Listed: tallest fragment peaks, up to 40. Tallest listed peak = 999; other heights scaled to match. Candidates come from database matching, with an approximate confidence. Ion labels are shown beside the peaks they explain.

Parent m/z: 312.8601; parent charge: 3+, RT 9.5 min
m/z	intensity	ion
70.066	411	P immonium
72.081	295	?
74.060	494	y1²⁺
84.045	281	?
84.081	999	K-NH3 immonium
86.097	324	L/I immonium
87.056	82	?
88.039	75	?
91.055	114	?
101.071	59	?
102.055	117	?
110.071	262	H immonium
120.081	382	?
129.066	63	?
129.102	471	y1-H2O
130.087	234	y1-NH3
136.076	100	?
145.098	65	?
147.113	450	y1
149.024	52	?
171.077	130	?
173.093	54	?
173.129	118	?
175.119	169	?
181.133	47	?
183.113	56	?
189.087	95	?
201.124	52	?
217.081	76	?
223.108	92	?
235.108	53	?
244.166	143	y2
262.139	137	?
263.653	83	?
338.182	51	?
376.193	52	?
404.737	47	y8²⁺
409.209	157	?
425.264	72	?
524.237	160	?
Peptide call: KTAAHAIPK, probability 90%
Calculated monoisotopic mass: 935.5553 Da
Matched intensity: 53%
Protein match: AP-3 complex subunit beta-2 (Ap3b2, Q9JME5)
Location: 163-171
Taxon: Mus musculus
Order not fixed by the main ion series: T2-I7

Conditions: Sample organism: Mus musculus. Sample conditions: material: brain tryptic digest; dose: 100 ng peptide injected. Digested with trypsin. The instrument in this experiment was Q Exactive; ions were fragmented by HCD.